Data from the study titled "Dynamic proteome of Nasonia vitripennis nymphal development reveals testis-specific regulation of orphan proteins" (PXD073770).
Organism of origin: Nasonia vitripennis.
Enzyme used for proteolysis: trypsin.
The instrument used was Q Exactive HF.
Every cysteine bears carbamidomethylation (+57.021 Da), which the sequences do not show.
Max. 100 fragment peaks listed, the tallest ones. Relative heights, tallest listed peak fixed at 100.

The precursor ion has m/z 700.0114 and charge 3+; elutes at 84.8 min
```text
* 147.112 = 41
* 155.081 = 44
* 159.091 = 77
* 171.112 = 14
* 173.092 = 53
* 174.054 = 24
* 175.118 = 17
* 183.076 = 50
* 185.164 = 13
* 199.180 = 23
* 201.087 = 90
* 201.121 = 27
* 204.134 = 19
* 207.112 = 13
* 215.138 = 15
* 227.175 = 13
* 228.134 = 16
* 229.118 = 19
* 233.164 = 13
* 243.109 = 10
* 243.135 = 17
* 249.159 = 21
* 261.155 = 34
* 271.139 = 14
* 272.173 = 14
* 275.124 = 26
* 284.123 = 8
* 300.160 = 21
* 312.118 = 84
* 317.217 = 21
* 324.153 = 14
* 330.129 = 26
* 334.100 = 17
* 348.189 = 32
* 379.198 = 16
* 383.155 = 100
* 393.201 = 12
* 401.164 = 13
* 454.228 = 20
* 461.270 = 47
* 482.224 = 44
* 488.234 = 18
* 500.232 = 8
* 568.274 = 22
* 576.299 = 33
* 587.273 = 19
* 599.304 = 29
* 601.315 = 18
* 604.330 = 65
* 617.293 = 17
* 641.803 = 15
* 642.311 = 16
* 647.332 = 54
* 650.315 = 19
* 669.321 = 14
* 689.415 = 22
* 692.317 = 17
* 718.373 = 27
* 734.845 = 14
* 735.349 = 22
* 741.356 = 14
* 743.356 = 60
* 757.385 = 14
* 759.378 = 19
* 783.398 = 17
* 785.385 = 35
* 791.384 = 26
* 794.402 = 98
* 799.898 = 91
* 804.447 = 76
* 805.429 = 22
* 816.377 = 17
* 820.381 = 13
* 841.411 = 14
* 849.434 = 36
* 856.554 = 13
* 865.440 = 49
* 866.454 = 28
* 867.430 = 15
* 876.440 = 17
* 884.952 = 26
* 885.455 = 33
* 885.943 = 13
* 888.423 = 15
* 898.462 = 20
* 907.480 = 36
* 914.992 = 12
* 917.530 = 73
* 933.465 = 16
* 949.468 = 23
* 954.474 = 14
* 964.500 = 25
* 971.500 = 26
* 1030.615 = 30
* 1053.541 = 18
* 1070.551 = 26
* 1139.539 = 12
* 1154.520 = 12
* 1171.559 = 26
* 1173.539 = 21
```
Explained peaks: none
Assignment: no confident match